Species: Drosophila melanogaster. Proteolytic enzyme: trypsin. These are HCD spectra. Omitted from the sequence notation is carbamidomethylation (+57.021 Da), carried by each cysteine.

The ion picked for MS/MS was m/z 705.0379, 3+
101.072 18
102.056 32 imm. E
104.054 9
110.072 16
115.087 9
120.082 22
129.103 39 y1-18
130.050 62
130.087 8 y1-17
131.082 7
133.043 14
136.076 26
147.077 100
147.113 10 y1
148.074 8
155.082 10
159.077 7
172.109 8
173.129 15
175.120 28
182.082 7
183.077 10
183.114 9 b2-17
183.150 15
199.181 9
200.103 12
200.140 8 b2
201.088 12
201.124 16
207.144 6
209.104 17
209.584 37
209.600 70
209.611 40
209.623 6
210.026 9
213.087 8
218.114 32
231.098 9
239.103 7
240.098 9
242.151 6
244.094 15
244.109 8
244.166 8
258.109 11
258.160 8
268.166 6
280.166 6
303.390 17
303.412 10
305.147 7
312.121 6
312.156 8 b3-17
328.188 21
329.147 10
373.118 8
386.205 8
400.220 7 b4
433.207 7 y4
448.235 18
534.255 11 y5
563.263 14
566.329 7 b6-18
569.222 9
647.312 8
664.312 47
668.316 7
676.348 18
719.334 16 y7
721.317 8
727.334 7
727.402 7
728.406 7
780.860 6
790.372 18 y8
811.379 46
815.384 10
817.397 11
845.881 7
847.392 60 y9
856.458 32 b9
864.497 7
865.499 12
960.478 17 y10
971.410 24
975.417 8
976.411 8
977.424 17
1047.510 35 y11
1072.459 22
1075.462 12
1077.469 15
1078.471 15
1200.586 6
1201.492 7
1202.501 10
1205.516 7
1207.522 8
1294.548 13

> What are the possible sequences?
AKEAALGTNPLSLGANATNGDK (near certain, 99%)

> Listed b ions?
b2, b4 and b9.